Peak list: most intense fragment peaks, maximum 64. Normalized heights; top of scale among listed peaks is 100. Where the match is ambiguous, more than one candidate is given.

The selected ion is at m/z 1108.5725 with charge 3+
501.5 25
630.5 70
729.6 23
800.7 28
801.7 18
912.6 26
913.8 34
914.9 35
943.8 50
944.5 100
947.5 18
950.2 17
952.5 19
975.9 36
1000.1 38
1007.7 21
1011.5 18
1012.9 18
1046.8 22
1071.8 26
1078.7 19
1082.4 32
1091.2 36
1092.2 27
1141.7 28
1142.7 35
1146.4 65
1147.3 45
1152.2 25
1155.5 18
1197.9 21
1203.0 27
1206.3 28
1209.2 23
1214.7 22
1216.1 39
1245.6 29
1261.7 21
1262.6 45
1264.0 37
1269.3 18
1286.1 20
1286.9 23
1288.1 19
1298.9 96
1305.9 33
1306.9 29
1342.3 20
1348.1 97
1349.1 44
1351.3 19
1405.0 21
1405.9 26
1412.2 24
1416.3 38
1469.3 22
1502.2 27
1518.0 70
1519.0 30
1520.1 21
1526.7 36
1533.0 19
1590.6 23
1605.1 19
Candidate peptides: {"VAAELGSNSLEAYVISM(+15.99)ASEASDVLAVELLQK": 0.99}
Intensity explained: 37% | Cleavages seen: 15 of 31 | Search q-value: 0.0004 | Neutral mass: 3322.696 Da | Order not shown by the fragments: V1-E11, M17-A18, S19-E20, S22-D23, L29-K32
Fragment ions: {"y4": 501.5, "y5": 630.5, "y6": 729.6, "y7": 800.7, "y7 13C": 801.7, "y8": 913.8, "y9": 1012.9, "b21-H2O++": 1046.8, "b11": 1071.8, "b12": 1142.7, "b24++": 1206.3, "y11": 1214.7, "b25++": 1262.6, "y12": 1286.1, "b13": 1305.9, "b13 13C": 1306.9, "b27++": 1348.1, "b14": 1405.0, "y14": 1502.2, "b15": 1518.0, "b15 13C": 1519.0, "y29-H2O++": 1533.0, "b16": 1605.1}

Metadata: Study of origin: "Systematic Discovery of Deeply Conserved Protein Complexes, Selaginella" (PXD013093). The origin of the sample is Selaginella moellendorffii. Sample details: run type: fraction series; material: green tissue; extract: native protein extract, size exclusion chromatography; fraction: SEC fraction 12. The digest was prepared with trypsin. Instrument of acquisition: Orbitrap Fusion Lumos. Low-resolution MS/MS; allow 0.5 m/z on fragment masses.